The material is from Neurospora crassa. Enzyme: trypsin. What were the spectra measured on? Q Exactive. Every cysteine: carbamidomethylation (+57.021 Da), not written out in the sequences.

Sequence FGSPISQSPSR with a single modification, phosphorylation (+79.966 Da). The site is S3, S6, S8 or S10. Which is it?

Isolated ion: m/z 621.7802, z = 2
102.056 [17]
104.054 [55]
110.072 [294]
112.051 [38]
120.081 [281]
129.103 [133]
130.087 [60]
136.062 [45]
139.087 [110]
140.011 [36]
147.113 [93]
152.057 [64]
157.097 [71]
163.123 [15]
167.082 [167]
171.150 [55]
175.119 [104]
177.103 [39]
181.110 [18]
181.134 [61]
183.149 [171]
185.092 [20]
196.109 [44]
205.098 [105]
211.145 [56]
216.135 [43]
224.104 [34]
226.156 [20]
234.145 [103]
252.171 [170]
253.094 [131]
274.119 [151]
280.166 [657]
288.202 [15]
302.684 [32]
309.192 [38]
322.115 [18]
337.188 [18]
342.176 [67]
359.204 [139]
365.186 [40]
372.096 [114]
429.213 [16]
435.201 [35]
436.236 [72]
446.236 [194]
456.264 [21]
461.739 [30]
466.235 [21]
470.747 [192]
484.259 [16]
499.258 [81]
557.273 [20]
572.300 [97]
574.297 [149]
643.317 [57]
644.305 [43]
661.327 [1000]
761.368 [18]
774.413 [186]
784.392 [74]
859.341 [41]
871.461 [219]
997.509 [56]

The site turns out to be S3: FGS[Phospho]PISQSPSR. y6 at 661.327, y7 at 774.413 and y8 at 871.461 can be matched with the modification on S3, but not with it on S6. Take y4 at 446.236, y6 at 661.327 and y8 at 871.461: this evidence fits S3 and not S8. For y4 at 446.236, y6 at 661.327 and y8 at 871.461, S3 gives a match and placement on S10 gives none.

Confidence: confident, 99%
Fragment assignments: immonium F (120.081), internal SP-CO (157.097), internal SP-H2O (167.082), y1 (175.119), a2 (177.103), internal PI-CO (183.149), internal SP (185.092), b2 (205.098), internal PI (211.145), b3-H3PO4 (274.119), y3-NH3 (342.176), y3 (359.204), b3 (372.096), y4-NH3 (429.213), y8++ (436.236), y4 (446.236), y9-H3PO4++ (470.747), b5-H3PO4 (484.259), y10-H3PO4++ (499.258), y5-NH3 (557.273), y5 (574.297), y6-H2O (643.317), y6-NH3 (644.305), y6 (661.327), y7 (774.413), y8 (871.461), y10-H3PO4 (997.509)